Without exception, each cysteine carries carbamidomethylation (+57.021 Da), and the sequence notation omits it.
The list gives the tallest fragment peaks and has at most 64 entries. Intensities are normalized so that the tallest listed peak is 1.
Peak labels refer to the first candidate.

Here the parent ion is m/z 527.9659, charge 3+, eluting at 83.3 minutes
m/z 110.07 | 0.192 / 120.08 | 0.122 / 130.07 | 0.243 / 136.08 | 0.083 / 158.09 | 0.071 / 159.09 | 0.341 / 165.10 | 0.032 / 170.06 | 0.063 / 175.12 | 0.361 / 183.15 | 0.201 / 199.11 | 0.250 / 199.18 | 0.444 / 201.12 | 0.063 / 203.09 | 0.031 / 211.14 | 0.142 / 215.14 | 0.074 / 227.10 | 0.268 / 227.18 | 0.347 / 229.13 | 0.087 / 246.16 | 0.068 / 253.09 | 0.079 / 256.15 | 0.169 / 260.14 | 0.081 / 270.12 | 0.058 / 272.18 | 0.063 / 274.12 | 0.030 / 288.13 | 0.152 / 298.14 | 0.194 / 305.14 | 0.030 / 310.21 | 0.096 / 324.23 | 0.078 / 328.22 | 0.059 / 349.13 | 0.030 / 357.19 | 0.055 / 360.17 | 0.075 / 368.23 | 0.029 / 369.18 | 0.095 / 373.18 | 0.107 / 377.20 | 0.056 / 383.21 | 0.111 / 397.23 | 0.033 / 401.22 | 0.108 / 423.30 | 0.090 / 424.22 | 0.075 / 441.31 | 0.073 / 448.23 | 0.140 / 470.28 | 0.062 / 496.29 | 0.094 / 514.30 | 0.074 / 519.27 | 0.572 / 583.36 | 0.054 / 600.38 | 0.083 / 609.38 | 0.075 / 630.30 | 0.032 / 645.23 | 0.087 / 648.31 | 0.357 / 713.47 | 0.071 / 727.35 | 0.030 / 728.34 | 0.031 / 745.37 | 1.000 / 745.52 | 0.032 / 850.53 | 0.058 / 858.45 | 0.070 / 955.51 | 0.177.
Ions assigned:
mz,ion
175.12,y(1)
246.16,y(2)
377.20,y(3)
448.23,y(4)
519.27,y(5)
260.14,y(5)^2
648.31,y(6)
745.37,y(7)
373.18,y(7)^2
858.45,y(8)
955.51,y(9)
227.18,b(2)
441.31,b(4)
158.09,y(1)-NH3
229.13,y(2)-NH3
360.17,y(3)-NH3
630.30,y(6)-H2O
727.35,y(7)-H2O
728.34,y(7)-NH3
423.30,b(4)-H2O
609.38,b(5)-H2O
199.18,a(2)
183.15,PL-CO internal
199.11,PE-CO internal
203.09,AM internal
211.14,PL internal
215.14,IT internal
227.10,PE internal
270.12,TW-H2O internal
274.12,AAM internal
288.13,TW internal
298.14,PEA internal
310.21,LIT-H2O internal
328.22,LIT internal
369.18,PEAA internal
383.21,ITW-H2O internal
397.23,WPL internal
401.22,ITW internal
514.30,LITW internal
159.09,imm W
Leading candidate: ILITWPLPEAAMAR
Match probability: 98%
Molecular formula: C74H120N18O18S
Explained intensity: 77%
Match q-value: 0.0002

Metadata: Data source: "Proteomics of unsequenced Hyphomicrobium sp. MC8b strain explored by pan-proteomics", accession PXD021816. Species: Hyphomicrobium sp. MC8b. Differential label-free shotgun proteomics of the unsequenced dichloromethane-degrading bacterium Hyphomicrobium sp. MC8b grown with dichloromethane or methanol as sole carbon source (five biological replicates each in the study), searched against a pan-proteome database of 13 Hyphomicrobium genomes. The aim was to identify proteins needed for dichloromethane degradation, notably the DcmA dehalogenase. Conditions of this sample: strain: MC8b; material: cells; medium: mineral minimal medium; time: exponential phase; genome: PRJEB40967. Protease: trypsin. MS instrument: Q Exactive HF.